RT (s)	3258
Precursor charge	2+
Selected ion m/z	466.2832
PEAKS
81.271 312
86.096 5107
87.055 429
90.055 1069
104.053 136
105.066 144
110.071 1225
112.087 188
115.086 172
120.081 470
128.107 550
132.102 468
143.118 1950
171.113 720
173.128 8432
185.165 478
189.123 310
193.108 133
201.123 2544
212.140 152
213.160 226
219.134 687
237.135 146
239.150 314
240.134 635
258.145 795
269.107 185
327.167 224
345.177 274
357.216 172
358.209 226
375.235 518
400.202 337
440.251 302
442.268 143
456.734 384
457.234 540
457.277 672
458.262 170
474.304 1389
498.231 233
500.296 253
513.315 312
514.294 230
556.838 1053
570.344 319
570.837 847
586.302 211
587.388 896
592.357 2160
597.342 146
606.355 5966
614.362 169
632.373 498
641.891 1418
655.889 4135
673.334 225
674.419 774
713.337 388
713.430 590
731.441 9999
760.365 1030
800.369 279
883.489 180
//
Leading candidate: SIGSIVRTV
Confidence in the match: 99%
Runners-up: none
PTMs: none; Elemental formula: C40H74N12O13; Theoretical neutral mass: 930.5498 Da; Error: +2.2 ppm; Share of listed intensity explained: 54%; Backbone bonds with an ion: 6 of 8; From protein: Protocadherin Fat 4 (FAT4, Q6V0I7)
Labelled peaks: 219.134 (y2); 375.235 (y3); 474.304 (y4); 587.388 (y5); 674.419 (y6); 731.441 (y7); 201.123 (b2); 258.145 (b3); 345.177 (b4); 458.262 (b5); 713.430 (b7); 357.216 (b7²⁺); 358.209 (y3-NH3); 240.134 (b3-H2O); 327.167 (b4-H2O); 440.251 (b5-H2O); 173.128 (a2); 457.277 (parent-H2O²⁺); 185.165 (int IV-CO); 213.160 (int IV); 86.096 (L/I immonium); 112.087 (R-NH3 immonium)
Probably co-isolated: GLSSSVHML [z=2] - 132.102 (y1); 171.113 (b2); 400.202 (y3); 586.302 (y5); 673.334 (y6); 760.365 (y7)

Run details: The sample is from Homo sapiens. Conditions of this sample: run type: fraction series; strain: SK-N-MC expressing HLA-A*02:01; material: cells; health: Ewing sarcoma; treatment: interferon gamma; dose: 100 IU/mL; time: 24 h; extract: HLA class I peptides (bb7.2 immunoprecipitation); fraction: 10. The peptides went into the measurement without being digested by a protease. These are HCD spectra acquired on Orbitrap Fusion.